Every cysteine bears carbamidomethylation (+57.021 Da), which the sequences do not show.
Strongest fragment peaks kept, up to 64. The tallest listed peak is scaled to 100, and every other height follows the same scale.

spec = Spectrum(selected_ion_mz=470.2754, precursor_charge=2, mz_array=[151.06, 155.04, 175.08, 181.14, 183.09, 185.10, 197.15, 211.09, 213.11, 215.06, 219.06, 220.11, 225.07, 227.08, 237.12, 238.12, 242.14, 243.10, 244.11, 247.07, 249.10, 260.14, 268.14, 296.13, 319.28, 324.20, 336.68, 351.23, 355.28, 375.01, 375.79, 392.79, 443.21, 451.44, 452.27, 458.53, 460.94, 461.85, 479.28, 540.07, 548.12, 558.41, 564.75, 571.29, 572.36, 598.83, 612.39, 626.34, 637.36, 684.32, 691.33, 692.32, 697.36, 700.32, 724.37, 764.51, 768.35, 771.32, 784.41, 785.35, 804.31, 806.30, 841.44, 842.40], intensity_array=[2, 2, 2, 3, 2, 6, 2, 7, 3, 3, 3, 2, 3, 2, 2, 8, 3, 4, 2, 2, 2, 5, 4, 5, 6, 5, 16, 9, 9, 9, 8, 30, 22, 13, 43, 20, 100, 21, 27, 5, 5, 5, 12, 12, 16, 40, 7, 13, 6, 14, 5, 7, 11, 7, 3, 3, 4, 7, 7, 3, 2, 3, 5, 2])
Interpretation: ELAFQISK(+4)
Conf.: 99%
Lower-ranked matches: nothing close
Chemical formula: C43H66[2H]4N10O13; Calculated mass: 938.5375 Da; Matched intensity: 39%; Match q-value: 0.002; Precursor neutral mass: 938.536 Da; Order not shown by the fragments: E1-L2
Matched peaks: parent-H2O^2 at 460.94, y4 at 479.28, b4-H2O at 443.21, b6-H2O at 684.32, y5 at 626.34, b5-H2O at 571.29, y6 at 697.36, y3 at 351.23, y2 at 238.12, b7-H2O at 771.32, b3-H2O at 296.13, b2 at 243.10, a2 at 215.06, b2-H2O at 225.07, y1 at 151.06

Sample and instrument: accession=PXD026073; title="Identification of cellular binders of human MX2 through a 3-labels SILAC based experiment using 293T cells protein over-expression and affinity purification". The analysed material came from Homo sapiens. Sample details: strain: 293T; material: cell lysate; extract: streptavidin affinity purification. Enzyme used for proteolysis: trypsin. Instrument: LTQ Orbitrap Velos. Fragment masses are of low resolution, good to about 0.5 m/z.